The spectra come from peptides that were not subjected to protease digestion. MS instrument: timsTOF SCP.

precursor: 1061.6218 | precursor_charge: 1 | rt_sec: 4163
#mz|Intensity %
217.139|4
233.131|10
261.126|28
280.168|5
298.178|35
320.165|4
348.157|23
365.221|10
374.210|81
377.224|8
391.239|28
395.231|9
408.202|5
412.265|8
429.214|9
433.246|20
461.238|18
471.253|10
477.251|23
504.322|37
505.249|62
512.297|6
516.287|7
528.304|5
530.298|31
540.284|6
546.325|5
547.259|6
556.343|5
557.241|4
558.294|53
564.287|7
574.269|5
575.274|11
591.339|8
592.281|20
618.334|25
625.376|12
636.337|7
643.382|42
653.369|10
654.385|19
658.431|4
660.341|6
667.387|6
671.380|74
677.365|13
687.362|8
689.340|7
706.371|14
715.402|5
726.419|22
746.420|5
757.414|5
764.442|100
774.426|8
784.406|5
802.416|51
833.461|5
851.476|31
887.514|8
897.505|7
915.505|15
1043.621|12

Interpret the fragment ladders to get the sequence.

The precursor m/z of 1061.6218 at charge 1+ translates to a neutral mass of 1060.615 Da.

The y series is read from the C-terminus and starts from water plus a proton (19.018):
y? 391.239: +372.221 = a gap, left open
y? 504.322: +113.083 = L/I
y? 667.387: +163.065 = Y
y? 764.442: +97.055 = P
y? 851.476: +87.034 = S
The last y ion falls 210.15 short of MH+, which corresponds to a mass that would fit L/I + P

b series, reading in from the N-terminus, initial value a proton (1.007):
b? 298.178: +297.171 = a gap, left open
b? 395.231: +97.053 = P
b? 558.294: +163.063 = Y
b? 671.380: +113.086 = L/I
b? 802.416: +131.036 = M
b? 915.505: +113.089 = L/I
Gap between the last b ion and the whole peptide (MH+, less water): 128.11 = K

What the steps support is <210.15>SPYLMLK; they leave the rest open. Leu and Ile weigh the same, so both are written L.

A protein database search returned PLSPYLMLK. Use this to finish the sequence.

210.15 = PL (calculated 210.137)
Whole peptide: calculated 1060.599 Da, measured 1060.615.

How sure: near certain
Assignments: y6 (764.442); int PYL (374.210); b6 (671.380); int PYLM (505.249); b5 (558.294); b7 (802.416); a6 (643.382); y4 (504.322); b3 (298.178); a5 (530.298); y7 (851.476); y3 (391.239); int PY (261.126); int PYLML (618.334); int SPY (348.157); int LSPY (461.238); b8 (915.505); int PY-CO (233.131); b6-H2O (653.369); b4 (395.231); b4-H2O (377.224); a7 (774.426); a8 (887.514); b5-H2O (540.284); y5 (667.387); b7-H2O (784.406); y7-H2O (833.461); int YLM (408.202)